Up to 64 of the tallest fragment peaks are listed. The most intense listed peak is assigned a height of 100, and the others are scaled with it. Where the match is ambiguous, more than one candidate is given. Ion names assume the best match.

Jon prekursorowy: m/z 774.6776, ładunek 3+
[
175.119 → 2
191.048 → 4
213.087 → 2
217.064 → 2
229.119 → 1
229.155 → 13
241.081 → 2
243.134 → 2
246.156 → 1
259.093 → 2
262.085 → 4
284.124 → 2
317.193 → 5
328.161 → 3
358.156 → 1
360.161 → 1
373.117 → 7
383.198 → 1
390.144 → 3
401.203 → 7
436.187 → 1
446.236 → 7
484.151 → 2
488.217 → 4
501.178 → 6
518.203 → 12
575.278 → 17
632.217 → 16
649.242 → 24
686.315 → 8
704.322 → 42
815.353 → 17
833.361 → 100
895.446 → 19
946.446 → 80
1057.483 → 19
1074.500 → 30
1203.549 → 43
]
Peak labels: y1+ = 175.12, b1+ = 191.05, internal LD = 229.12, internal EE-H2O = 241.08, internal LE = 243.13, y2+ = 246.16, internal EE = 259.09, b2+ = 262.09, y3+ = 317.19, internal AQQ = 328.16, internal MLD = 360.16, b3-NH3+ = 373.12, b3+ = 390.14, y4+ = 446.24, internal QMLD = 488.22, b4-NH3+ = 501.18, b4+ = 518.20, y5+ = 575.28, b5-NH3+ = 632.22, b5+ = 649.24, y6-H2O+ = 686.32, y6+ = 704.32, y7-H2O+ = 815.35, y7+ = 833.36, y8+ = 946.45, y9-NH3+ = 1057.48, y9+ = 1074.50, y10+ = 1203.55
Putative peptide: [+43.0058]-M[+15.9949]AQQMLDLEEQLEEEEAAR
Confidence in the match: fairly high, 85%
Lower-ranked matches: none of these (very low, 15%)
Modifications: carbamylation on the N-terminus and oxidation on M1 | Calculated monoisotopic mass: 2321.0151 Da | Mass error: -1.8 ppm | Matched intensity: 90% | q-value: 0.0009 | Protein match: Myosin-11 (MYH11, P35749) | Location: 948-966 | Species: Homo sapiens

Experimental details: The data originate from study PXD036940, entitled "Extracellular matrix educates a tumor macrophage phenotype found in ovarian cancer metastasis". The sample was obtained from Homo sapiens. Recorded for this sample: clinical group: ovarian cancer metastasis; extract: ECM enrichment, urea solubilization, trypsin digest. Protein cleavage by trypsin. Instrument used: Q Exactive.